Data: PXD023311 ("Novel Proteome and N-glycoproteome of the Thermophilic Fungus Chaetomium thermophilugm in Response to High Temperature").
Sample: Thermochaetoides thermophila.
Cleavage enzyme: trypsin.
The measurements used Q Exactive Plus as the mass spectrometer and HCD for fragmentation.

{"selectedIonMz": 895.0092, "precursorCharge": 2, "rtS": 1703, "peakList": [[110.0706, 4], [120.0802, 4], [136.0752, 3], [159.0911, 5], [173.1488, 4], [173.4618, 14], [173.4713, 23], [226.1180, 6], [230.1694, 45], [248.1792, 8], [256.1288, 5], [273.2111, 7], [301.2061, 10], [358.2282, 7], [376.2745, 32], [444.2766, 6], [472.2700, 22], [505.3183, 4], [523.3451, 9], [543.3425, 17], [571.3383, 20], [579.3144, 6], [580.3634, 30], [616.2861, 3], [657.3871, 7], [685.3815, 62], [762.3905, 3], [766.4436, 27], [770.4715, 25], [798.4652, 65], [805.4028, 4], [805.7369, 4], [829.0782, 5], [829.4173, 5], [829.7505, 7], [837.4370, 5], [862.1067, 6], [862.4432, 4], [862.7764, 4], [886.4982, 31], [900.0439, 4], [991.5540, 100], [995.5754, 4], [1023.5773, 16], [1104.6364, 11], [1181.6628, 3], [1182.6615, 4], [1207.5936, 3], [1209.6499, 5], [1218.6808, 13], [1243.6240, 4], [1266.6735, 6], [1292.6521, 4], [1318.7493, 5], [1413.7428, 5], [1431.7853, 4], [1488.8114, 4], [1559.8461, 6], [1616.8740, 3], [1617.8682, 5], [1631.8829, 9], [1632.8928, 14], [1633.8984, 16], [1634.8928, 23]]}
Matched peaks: 120.0802 Imm-F, 159.0911 Imm-W, 226.1180 internal PQ, 230.1694 cleaved tag, 273.2111 a1, 301.2061 b1, 358.2282 b2, 376.2745 y1, 444.2766 a3, 472.2700 b3, 523.3451 y2, 543.3425 a4, 571.3383 b4, 580.3634 y3, 616.2861 internal PQWGF, 657.3871 a5, 685.3815 b5, 766.4436 y4, 770.4715 a6, 798.4652 b6, 886.4982 precursor-NH3^2, 991.5540 y6, 995.5754 a8, 1023.5773 b8, 1104.6364 y7, 1181.6628 a9, 1182.6615 a9 13C, 1209.6499 b9, 1218.6808 y8, 1266.6735 b10, 1413.7428 b11, 1431.7853 y10, 1488.8114 y11
Proposed peptide: (tmt)-AGNVNLPQWGFK(tmt) (confidence 99%)
PTMs: a TMT 6/10/11-plex tag on the N-terminus and a TMT 6/10/11-plex tag on K12 | Molecular formula: C78[13C]8H131N19[15N]2O20 | Calculated mass: 1788.0088 Da | Precursor mass error: -2.8 ppm | Explained intensity: 74% | Bonds covered: 10 of 11 | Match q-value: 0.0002 | From protein: Dolichyl-phosphate-mannose--protein mannosyltransferase (CTHT_0008630, G0S039) | Location: 487-498 | Observed mass: 1788.004 Da